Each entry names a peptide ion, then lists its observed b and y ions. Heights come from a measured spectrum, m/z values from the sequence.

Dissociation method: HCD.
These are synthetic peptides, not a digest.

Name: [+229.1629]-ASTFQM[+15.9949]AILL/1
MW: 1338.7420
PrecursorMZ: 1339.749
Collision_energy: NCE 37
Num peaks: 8
301.21 32 b1
388.24 31 b2
489.29 56 b3
636.36 53 b4
764.41 100 b5
911.45 21 b6
982.49 13 b7
1095.57 4 b8

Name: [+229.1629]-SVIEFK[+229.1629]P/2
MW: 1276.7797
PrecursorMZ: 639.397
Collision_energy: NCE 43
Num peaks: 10
116.07 11 y1
317.20 100 b1
416.27 85 b2
473.33 36 y2
529.35 50 b3
581.87 24 b6^2+
620.40 22 y3
658.40 98 b4
805.47 40 b5
862.52 15 y5

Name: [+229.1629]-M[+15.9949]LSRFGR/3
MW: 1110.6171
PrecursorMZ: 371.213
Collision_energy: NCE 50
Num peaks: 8
175.12 100 y1
232.14 73 y2
268.16 33 y4^2+
311.67 16 y5^2+
368.22 6 y6^2+
377.21 8 b1
379.21 93 y3
577.32 2 b3

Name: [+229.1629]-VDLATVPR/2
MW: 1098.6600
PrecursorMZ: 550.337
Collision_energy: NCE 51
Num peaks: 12
175.12 46 y1
272.17 36 y2
329.24 18 b1
371.24 6 y3
444.27 100 b2
472.29 5 y4
543.32 4 y5
557.35 59 b3
628.39 44 b4
656.41 17 y6
729.43 9 b5
771.44 4 y7

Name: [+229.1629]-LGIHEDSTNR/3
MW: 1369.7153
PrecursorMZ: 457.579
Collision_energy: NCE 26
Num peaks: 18
175.12 6 y1
289.16 1 y2
325.71 75 b4^2+
343.25 1 b1
390.23 38 b5^2+
400.28 13 b2
429.69 39 y7^2+
447.75 35 b6^2+
477.24 30 y4
491.26 7 b7^2+
513.36 100 b3
514.74 2 y9^2+
541.79 2 b8^2+
592.27 59 y5
598.81 4 b9^2+
650.42 10 b4
721.31 85 y6
858.37 5 y7

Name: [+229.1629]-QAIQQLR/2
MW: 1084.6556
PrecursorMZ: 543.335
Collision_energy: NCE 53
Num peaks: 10
175.12 71 y1
288.20 10 y2
358.23 83 b1
416.26 5 y3
429.27 100 b2
542.35 29 b3
544.32 4 y4
657.40 2 y5
670.41 9 b4
728.44 3 y6

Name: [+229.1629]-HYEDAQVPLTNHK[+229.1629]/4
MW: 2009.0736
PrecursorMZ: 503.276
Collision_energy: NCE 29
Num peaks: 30
184.12 1 b1^2+
257.17 5 y2^2+
265.65 3 b2^2+
313.53 9 y6^3+
314.19 5 y3^2+
330.17 14 b3^2+
364.72 10 y4^2+
367.23 19 b1
376.28 11 y1
387.68 37 b4^2+
421.26 4 y5^2+
423.20 18 b5^2+
469.78 100 y6^2+
487.23 34 b6^2+
513.33 8 y2
519.32 22 y7^2+
530.29 5 b2
536.77 6 b7^2+
583.35 5 y8^2+
618.87 6 y9^2+
627.38 5 y3
659.34 4 b3
676.38 6 y10^2+
728.43 4 y4
740.90 1 y11^2+
774.36 6 b4
845.40 8 b5
938.56 6 y6
973.46 6 b6
1072.53 2 b7

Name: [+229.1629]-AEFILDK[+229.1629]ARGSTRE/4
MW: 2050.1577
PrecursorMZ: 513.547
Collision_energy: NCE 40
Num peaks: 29
148.06 5 y1
275.14 1 y5^2+
301.21 12 b1
304.16 2 y2
353.19 1 y6^2+
378.56 100 y8^3+
388.70 5 y7^2+
405.21 2 y3
416.90 4 y9^3+
430.25 53 b2
454.59 3 y10^3+
492.24 2 y4
501.64 9 b9^3+
520.65 1 b10^3+
541.31 10 y12^3+
549.66 2 b11^3+
567.33 7 y8^2+
577.32 71 b3
583.34 10 b12^3+
584.33 11 y13^3+
624.85 3 y9^2+
638.39 5 b7^2+
681.39 6 y10^2+
690.40 24 b4
737.93 3 y11^2+
803.49 6 b5
811.46 2 y12^2+
875.99 2 y13^2+
918.51 17 b6

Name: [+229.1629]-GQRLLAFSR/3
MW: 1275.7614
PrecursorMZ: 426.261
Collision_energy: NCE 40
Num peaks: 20
175.12 89 y1
262.15 23 y2
286.18 45 b3^2+
287.19 40 b1
342.72 13 b4^2+
399.26 25 b5^2+
409.22 35 y3
415.25 55 b2
431.77 3 y7^2+
434.78 32 b6^2+
480.26 100 y4
495.80 3 y8^2+
508.32 8 b7^2+
571.35 2 b3
593.34 71 y5
684.44 6 b4
706.42 41 y6
797.52 4 b5
862.53 1 y7
868.56 7 b6

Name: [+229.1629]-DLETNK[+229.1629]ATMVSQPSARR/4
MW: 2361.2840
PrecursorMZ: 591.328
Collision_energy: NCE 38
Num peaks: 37
175.12 61 y1
201.63 1 y3^2+
293.67 53 y5^2+
331.22 2 y2
345.20 24 b1
357.70 7 y6^2+
401.22 14 y7^2+
402.26 6 y3
450.75 6 y8^2+
458.28 15 b2
489.29 11 y4
516.27 5 y9^2+
520.97 4 y12^3+
558.98 4 y13^3+
580.34 63 b6^2+
586.34 83 y5
587.32 95 b3
592.66 11 y14^3+
602.32 7 y11^2+
615.86 53 b7^2+
635.68 4 y15^3+
666.38 97 b8^2+
673.37 24 y16^3+
688.37 11 b4
714.40 10 y6
730.06 34 b16^3+
731.90 100 b9^2+
780.95 6 y12^2+
781.44 35 b10^2+
801.43 20 y7
802.41 15 b5
824.95 29 b11^2+
888.98 12 b12^2+
900.50 5 y8
953.01 3 y15^2+
1031.54 4 y9
1132.59 4 y10

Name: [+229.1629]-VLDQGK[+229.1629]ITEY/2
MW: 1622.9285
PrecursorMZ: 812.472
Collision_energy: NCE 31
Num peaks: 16
329.24 48 b1
442.32 23 b2
550.35 42 b6^2+
557.35 100 b3
606.89 44 b7^2+
657.41 41 b8^2+
685.41 14 b4
721.93 87 b9^2+
742.43 6 b5
882.51 4 y5
939.53 19 y6
1067.59 59 y7
1099.69 3 b6
1182.62 28 y8
1212.77 2 b7
1295.70 40 y9

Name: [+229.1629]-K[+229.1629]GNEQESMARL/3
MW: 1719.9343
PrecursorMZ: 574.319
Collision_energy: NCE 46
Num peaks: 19
132.10 22 y1
288.20 12 y2
294.22 15 b1^2+
322.73 8 b2^2+
359.24 10 y3
379.75 45 b3^2+
444.27 75 b4^2+
490.28 8 y4
508.30 70 b5^2+
572.82 100 b6^2+
577.31 36 y5
587.43 10 b1
616.34 68 b7^2+
706.36 13 y6
717.38 13 b9^2+
758.49 6 b3
834.41 16 y7
887.54 7 b4
1134.52 10 y10